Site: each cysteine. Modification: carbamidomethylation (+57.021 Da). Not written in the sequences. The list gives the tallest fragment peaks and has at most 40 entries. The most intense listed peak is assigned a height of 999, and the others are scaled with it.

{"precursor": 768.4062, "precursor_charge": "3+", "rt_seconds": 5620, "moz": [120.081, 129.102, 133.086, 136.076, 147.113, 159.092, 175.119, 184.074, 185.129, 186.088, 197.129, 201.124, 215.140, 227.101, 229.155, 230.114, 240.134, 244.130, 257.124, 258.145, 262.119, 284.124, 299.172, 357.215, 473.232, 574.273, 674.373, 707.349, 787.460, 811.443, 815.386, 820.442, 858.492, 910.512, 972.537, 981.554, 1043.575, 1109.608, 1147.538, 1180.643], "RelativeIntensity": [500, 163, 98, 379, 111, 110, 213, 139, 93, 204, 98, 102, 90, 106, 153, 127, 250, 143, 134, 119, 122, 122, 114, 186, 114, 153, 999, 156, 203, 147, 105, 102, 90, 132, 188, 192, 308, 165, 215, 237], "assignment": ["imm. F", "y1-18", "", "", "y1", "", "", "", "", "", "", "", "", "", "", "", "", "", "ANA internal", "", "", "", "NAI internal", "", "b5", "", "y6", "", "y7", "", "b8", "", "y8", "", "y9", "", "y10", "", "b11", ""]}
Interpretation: TGTNVNEVFNAIANAIPETSLK (90%)
Modifications: none
Precursor mass error: +7.1 ppm
Bonds covered: 9 of 21
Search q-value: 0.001
Measured neutral mass: 2302.197 Da
Stretches of unproven order: T1-V5, N6-V8, F9-A11, P17-L21

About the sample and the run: Sample source (organism): Sporothrix sp. Cleaved with trypsin. Data were collected with HCD fragmentation on Orbitrap Exploris 480.